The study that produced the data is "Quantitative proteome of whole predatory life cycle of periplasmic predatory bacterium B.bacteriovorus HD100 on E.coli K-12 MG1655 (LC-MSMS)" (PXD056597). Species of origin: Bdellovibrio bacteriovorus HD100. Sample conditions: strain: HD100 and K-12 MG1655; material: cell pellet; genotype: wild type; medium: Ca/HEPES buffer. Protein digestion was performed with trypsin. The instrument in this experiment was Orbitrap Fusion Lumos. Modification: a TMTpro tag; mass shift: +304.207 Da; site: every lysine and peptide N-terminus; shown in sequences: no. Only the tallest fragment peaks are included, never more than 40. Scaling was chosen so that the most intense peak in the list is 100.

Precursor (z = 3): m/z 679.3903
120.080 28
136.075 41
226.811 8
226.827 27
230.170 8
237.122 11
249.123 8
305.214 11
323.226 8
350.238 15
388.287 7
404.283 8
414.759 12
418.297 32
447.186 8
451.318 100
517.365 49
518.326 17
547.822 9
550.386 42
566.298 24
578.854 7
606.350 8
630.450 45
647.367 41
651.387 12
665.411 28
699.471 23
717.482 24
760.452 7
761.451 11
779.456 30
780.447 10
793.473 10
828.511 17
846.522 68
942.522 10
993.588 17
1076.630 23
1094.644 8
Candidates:
1. IVISEFTYNDVK: 0.99
Mods: only the fixed ones
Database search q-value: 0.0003
Source protein: Adenylate cyclase (cyaK, Q6MJX6)
Residues: 767-778
Observed mass: 2035.149 Da
Ion assignments: 120.08 (imm(F)), 136.08 (imm(Y)), 249.12 (internal FT), 305.21 (intact tag), 418.30 (b1), 451.32 (y1), 517.37 (b2), 550.39 (y2), 630.45 (b3), 665.41 (y3), 699.47 (b4-H2O), 717.48 (b4), 761.45 (y4-H2O), 779.46 (y4), 828.51 (b5-H2O), 846.52 (b5), 942.52 (y5), 993.59 (b6), 1076.63 (b7-H2O), 1094.64 (b7)